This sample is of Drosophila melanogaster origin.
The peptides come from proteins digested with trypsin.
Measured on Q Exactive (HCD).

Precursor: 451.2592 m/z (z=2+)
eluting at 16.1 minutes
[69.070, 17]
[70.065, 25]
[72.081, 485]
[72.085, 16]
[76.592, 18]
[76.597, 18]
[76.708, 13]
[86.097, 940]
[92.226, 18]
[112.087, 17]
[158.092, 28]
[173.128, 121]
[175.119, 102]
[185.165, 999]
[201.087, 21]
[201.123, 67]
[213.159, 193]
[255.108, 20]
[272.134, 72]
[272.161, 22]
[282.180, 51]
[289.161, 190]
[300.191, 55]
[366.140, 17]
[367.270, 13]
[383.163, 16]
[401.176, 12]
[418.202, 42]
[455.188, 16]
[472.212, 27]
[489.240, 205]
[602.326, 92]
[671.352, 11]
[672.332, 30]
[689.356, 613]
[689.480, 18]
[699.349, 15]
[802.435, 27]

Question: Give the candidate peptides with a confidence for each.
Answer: VISLAENR
Assignment confidence: 0.99

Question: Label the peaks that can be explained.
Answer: imm(V) (72.081); imm(L/I) (86.097); imm(R-NH3) (112.087); y1-NH3 (158.092); int IS-CO (173.128); y1 (175.119); a2 (185.165); int AE (201.087); int IS (201.123); b2 (213.159); y2-NH3 (272.134); int SLA (272.161); b3-H2O (282.180); y2 (289.161); b3 (300.191); y3-NH3 (401.176); y3 (418.202); y4-NH3 (472.212); y4 (489.240); y5 (602.326); y6-H2O (671.352); y6-NH3 (672.332); y6 (689.356); y7 (802.435)

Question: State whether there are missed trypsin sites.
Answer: No missed cleavages.